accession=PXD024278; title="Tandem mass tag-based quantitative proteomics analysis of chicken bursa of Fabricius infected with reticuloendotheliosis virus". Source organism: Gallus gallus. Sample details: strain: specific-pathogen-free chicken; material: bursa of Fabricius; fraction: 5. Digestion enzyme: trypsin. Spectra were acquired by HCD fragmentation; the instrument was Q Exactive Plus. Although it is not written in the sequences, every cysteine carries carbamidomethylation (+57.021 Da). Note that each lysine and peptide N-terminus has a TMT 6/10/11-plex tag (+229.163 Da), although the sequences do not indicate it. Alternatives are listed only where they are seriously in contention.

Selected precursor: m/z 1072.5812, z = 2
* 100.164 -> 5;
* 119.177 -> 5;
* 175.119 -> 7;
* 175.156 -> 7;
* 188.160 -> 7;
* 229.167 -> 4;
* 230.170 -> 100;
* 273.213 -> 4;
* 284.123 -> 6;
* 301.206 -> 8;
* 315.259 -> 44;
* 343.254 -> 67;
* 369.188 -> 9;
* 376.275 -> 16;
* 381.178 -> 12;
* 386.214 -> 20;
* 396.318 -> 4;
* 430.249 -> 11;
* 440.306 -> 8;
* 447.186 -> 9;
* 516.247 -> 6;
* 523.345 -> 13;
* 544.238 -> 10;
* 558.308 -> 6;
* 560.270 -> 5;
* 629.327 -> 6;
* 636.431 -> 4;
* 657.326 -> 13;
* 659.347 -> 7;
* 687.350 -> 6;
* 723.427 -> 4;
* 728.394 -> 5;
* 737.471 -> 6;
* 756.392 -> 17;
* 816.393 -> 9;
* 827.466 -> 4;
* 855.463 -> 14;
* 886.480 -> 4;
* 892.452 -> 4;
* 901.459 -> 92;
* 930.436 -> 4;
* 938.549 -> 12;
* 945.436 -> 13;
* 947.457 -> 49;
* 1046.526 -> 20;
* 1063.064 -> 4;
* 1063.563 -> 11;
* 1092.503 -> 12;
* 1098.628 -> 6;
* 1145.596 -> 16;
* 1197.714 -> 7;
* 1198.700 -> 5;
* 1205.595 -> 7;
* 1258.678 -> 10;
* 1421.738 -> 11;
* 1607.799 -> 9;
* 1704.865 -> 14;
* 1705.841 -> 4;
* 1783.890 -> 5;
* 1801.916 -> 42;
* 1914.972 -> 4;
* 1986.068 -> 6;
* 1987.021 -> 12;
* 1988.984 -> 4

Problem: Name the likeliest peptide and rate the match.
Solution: LPPGEYIVVPSTFEPNR
Certainty: high
Also possible: none

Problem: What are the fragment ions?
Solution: 175.119 y1 +R, 386.214 y3 +PN, 947.457 y8, 1046.526 y9 +V, 1145.596 y10 +V, 1258.678 y11 +I, 1421.738 y12 +Y, 1607.799 y14 +GE, 1704.865 y15 +P, 1801.916 y16 +P, 901.459 y16^2, 343.254 b1 +L, 440.306 b2 +P, 723.427 b5 +PGE, 886.480 b6 +Y, 1098.628 b8 +IV, 1197.714 b9 +V, 369.188 y3-NH3, 930.436 y8-NH3, 1783.890 y16-H2O, 892.452 y16-H2O^2, 315.259 a1, 284.123 internal PGE, 381.178 internal PPGE, 447.186 internal PGEY, 544.238 internal PPGEY, 560.270 internal PGEYI, 657.326 internal PPGEYI, 230.170 intact tag

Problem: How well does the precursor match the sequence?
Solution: The m/z calculates to 1072.5831, so the error is -1.8 ppm.

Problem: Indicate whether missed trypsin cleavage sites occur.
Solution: None present.